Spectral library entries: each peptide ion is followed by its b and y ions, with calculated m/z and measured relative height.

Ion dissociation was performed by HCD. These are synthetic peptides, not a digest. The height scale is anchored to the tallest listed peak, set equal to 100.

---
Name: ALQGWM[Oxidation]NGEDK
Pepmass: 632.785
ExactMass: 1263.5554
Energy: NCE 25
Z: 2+
peaks:
  147.1128: 26  # y1
  185.1284: 33  # b2
  262.1397: 3  # y2
  313.1870: 28  # b3
  370.2085: 5  # b4
  448.2038: 6  # y4
  540.7244: 90  # y9 2+
  562.2467: 17  # y5
  597.2664: 16  # y10 2+
  709.2821: 22  # y6
  895.3615: 14  # y7
  952.3829: 100  # y8
  1080.4415: 29  # y9

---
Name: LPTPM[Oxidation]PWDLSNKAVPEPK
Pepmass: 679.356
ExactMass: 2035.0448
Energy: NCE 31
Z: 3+
peaks:
  147.1128: 11  # y1
  211.1441: 23  # b2
  244.1656: 100  # y2
  312.1918: 14  # b3
  373.2082: 2  # y3
  384.7343: 3  # y7 2+
  441.7558: 3  # y8 2+
  470.2609: 44  # y4
  485.2718: 3  # y9 2+
  541.8138: 12  # y10 2+
  556.2800: 7  # b5
  569.3293: 11  # y5
  599.3273: 2  # y11 2+
  640.3665: 18  # y6
  692.3670: 4  # y12 2+
  734.3687: 5  # b13 2+
  740.8934: 40  # y13 2+
  768.4614: 7  # y7
  783.9029: 4  # b14 2+
  814.4111: 6  # y14 2+
  862.9374: 29  # y15 2+
  882.5043: 7  # y8
  896.9506: 6  # b16 2+
  913.4613: 10  # y16 2+
  954.4390: 13  # b8
  961.9877: 5  # y17 2+
  969.5364: 7  # y9
  1067.5231: 3  # b9
  1082.6205: 4  # y10
  1154.5551: 3  # b10
  1197.6473: 5  # y11
  1268.5980: 2  # b11
  1383.7267: 2  # y12
  1480.7794: 12  # y13

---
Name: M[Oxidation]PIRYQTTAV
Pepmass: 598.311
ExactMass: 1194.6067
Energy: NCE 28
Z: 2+
peaks:
  118.0863: 44  # y1
  189.1234: 100  # y2
  245.0954: 16  # b2
  290.1711: 12  # y3
  358.1795: 14  # b3
  403.2049: 30  # b6 2+
  453.7287: 64  # b7 2+
  504.2526: 75  # b8 2+
  539.7711: 21  # b9 2+
  805.4025: 58  # b6
  838.4418: 25  # y7
  906.4502: 61  # b7
  951.5258: 12  # y8
  1007.4979: 90  # b8
  1048.5786: 25  # y9
  1078.5350: 52  # b9

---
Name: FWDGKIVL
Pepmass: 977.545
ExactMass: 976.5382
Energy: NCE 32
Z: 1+
peaks:
  334.1550: 70  # b2
  449.1819: 56  # b3
  506.2034: 34  # b4
  529.3708: 7  # y5
  634.2984: 46  # b5
  747.3824: 100  # b6
  846.4509: 30  # b7

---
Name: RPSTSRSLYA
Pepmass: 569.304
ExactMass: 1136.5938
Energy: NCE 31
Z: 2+
peaks:
  253.1183: 40  # y2
  254.1611: 3  # b2
  343.1906: 22  # b6 2+
  386.7067: 16  # b7 2+
  442.2408: 2  # b4
  443.2487: 13  # b8 2+
  491.2536: 21  # y9 2+
  524.7803: 47  # b9 2+
  529.2729: 4  # b5
  609.3355: 3  # y5
  696.3675: 5  # y6
  797.4152: 7  # y7
  884.4472: 14  # y8
  981.5000: 100  # y9

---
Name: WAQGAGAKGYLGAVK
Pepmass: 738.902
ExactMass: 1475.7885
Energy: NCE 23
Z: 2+
peaks:
  147.1128: 27  # y1
  246.1812: 21  # y2
  258.1237: 17  # b2
  374.2398: 15  # y4
  386.1823: 28  # b3
  443.2037: 4  # b4
  487.3239: 3  # y5
  514.2408: 17  # b5
  546.3140: 14  # y12 2+
  580.7960: 4  # b12 2+
  610.3433: 100  # y13 2+
  616.3146: 20  # b13 2+
  642.2994: 4  # b7
  665.8488: 13  # b14 2+
  707.4086: 36  # y7
  770.3944: 11  # b8
  835.5036: 14  # y8
  906.5407: 6  # y9
  963.5622: 40  # y10
  1034.5994: 6  # y11
  1091.6207: 41  # y12
  1103.5632: 9  # b11
  1219.6793: 14  # y13
  1231.6218: 11  # b13
  1330.6902: 20  # b14

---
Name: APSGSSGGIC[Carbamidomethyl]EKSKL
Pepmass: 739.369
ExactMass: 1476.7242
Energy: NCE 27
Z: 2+
peaks:
  169.0972: 15  # b2
  256.1292: 8  # b3
  260.1969: 16  # y2
  313.1506: 5  # b4
  347.2289: 16  # y3
  400.1827: 9  # b5
  475.3239: 13  # y4
  487.2147: 4  # b6
  601.2576: 5  # b8
  604.3665: 4  # y5
  609.7746: 6  # b13 2+
  611.8085: 11  # y12 2+
  655.3245: 28  # y13 2+
  673.8221: 100  # b14 2+
  703.8508: 91  # y14 2+
  714.3417: 9  # b9
  764.3971: 13  # y6
  934.5026: 4  # y8
  991.5241: 14  # y9
  1003.4149: 8  # b11
  1078.5562: 16  # y10
  1131.5099: 16  # b12
  1165.5881: 9  # y11
  1218.5419: 12  # b13
  1222.6096: 12  # y12
  1309.6416: 30  # y13

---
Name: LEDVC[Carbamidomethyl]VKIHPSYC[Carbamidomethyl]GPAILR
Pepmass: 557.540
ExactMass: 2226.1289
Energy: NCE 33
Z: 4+
peaks:
  175.1190: 43  # y1
  201.1472: 3  # y3 2+
  243.1339: 54  # b2
  285.1921: 63  # y5 2+
  288.2030: 34  # y2
  313.7029: 7  # y6 2+
  358.1609: 32  # b3
  393.7182: 9  # y7 2+
  401.2871: 57  # y3
  426.8885: 4  # b11 3+
  457.2293: 11  # b4
  472.3242: 85  # y4
  475.2498: 7  # y8 2+
  479.2573: 4  # b8 2+
  518.7659: 12  # y9 2+
  547.7868: 12  # b9 2+
  567.2922: 96  # y10 2+
  569.3770: 100  # y5
  590.9763: 13  # y15 3+
  617.2599: 4  # b5
  623.9990: 21  # y16 3+
  626.3984: 95  # y6
  635.8217: 22  # y11 2+
  639.8292: 15  # b11 2+
  662.3414: 44  # y17 3+
  692.3637: 9  # y12 2+
  705.3556: 40  # y18 3+
  721.3608: 7  # b12 2+
  756.4112: 24  # y13 2+
  786.4291: 53  # y7
  805.9454: 19  # y14 2+
  829.8869: 16  # b14 2+
  885.9608: 29  # y15 2+
  935.4949: 5  # y16 2+
  949.4924: 34  # y8
  957.5074: 8  # b8
  1036.5244: 19  # y9
  1094.5663: 9  # b9
  1133.5771: 29  # y10
  1270.6361: 6  # y11

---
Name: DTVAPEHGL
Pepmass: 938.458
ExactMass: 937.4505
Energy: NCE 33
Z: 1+
peaks:
  189.1234: 1  # y2
  217.0819: 5  # b2
  316.1503: 14  # b3
  326.1823: 87  # y3
  387.1874: 14  # b4
  455.2249: 7  # y4
  484.2402: 2  # b5
  552.2776: 100  # y5
  613.2828: 2  # b6
  623.3148: 31  # y6
  750.3417: 11  # b7
  807.3632: 7  # b8
  823.4308: 5  # y8